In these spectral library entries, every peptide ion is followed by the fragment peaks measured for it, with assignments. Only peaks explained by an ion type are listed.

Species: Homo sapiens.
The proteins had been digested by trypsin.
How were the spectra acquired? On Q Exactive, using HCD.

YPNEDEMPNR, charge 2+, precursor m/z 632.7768
<peaks>
mz 102.056, intensity 0.26, ion immonium E
mz 104.054, intensity 0.22, ion immonium M
mz 136.077, intensity 1.00, ion immonium Y
mz 175.121, intensity 0.53, ion y1+
mz 233.132, intensity 0.25, ion a2+
mz 369.191, intensity 0.13, ion y3-NH3+
mz 386.217, intensity 0.50, ion y3+
mz 551.241, intensity 0.77, ion y9++
mz 646.308, intensity 0.34, ion y5+
mz 761.331, intensity 0.34, ion y6+
mz 890.386, intensity 0.37, ion y7+
mz 1004.420, intensity 0.70, ion y8+
mz 1101.470, intensity 0.17, ion y9+
</peaks>
Match probability: 99%

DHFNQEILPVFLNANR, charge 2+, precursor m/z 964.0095
<peaks>
mz 175.120, intensity 0.10, ion y1+
mz 225.099, intensity 0.10, ion a2+
mz 253.096, intensity 0.65, ion b2+
mz 400.165, intensity 0.35, ion b3+
mz 474.234, intensity 0.10, ion y4+
mz 514.211, intensity 0.13, ion b4+
mz 587.327, intensity 0.10, ion y5+
mz 734.386, intensity 0.17, ion y6+
mz 884.404, intensity 0.21, ion b7+
mz 930.533, intensity 1.00, ion y8+
mz 955.471, intensity 0.21, ion precursor-NH3++
mz 997.489, intensity 0.20, ion b8+
mz 1043.603, intensity 0.38, ion y9+
mz 1156.675, intensity 0.23, ion y10+
mz 1157.677, intensity 0.23, ion y10+ isotope
mz 1285.715, intensity 0.21, ion y11+
mz 1527.806, intensity 0.31, ion y13+
mz 1674.873, intensity 0.20, ion y14+
</peaks>
Match probability: 99%

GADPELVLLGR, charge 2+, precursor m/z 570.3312
<peaks>
mz 84.045, intensity 0.12, ion immonium E-H2O
mz 86.097, intensity 1.00, ion immonium L/I
mz 101.073, intensity 0.31, ion a2+
mz 102.056, intensity 0.12, ion immonium E
mz 129.068, intensity 0.36, ion b2+
mz 175.120, intensity 0.17, ion y1+
mz 232.142, intensity 0.17, ion y2+
mz 244.093, intensity 0.22, ion b3+
mz 340.189, intensity 0.15, ion internal-PEL
mz 342.131, intensity 0.17, ion internal-DPE
mz 345.229, intensity 0.24, ion y3+
mz 448.787, intensity 0.54, ion y8++
mz 458.316, intensity 0.45, ion y4+
mz 557.381, intensity 0.47, ion y5+
mz 670.472, intensity 0.57, ion y6+
mz 799.520, intensity 0.28, ion y7+
mz 896.568, intensity 0.51, ion y8+
</peaks>
Match probability: 99%

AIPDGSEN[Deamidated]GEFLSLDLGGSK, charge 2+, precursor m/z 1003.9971
<peaks>
mz 147.114, intensity 0.05, ion y1+
mz 157.135, intensity 0.12, ion a2+
mz 185.094, intensity 0.05, ion internal-PD-CO
mz 213.090, intensity 0.12, ion internal-PD
mz 260.090, intensity 0.11, ion internal-DGS
mz 348.192, intensity 0.13, ion y4+
mz 357.141, intensity 0.09, ion internal-PDGS
mz 461.280, intensity 0.17, ion y5+
mz 486.188, intensity 0.12, ion internal-PDGSE
mz 576.304, intensity 0.10, ion y6+
mz 601.216, intensity 0.17, ion internal-PDGSEN[Deamidated]
mz 689.395, intensity 0.08, ion y7+
mz 776.423, intensity 0.23, ion y8+
mz 889.509, intensity 0.13, ion y9+
mz 903.397, intensity 0.15, ion y18-NH3++
mz 911.923, intensity 1.00, ion y18++
mz 995.458, intensity 0.06, ion precursor-NH3++
mz 1036.578, intensity 0.12, ion y10+
mz 1165.609, intensity 0.07, ion y11+
mz 1222.644, intensity 0.27, ion y12+
mz 1337.673, intensity 0.33, ion y13+
mz 1466.677, intensity 0.10, ion y14+
mz 1553.724, intensity 0.06, ion y15+
mz 1610.737, intensity 0.10, ion y16+
mz 1725.756, intensity 0.05, ion y17+
mz 1755.795, intensity 0.13, ion b18-H2O+
mz 1822.837, intensity 0.08, ion y18+
</peaks>
Match probability: 98%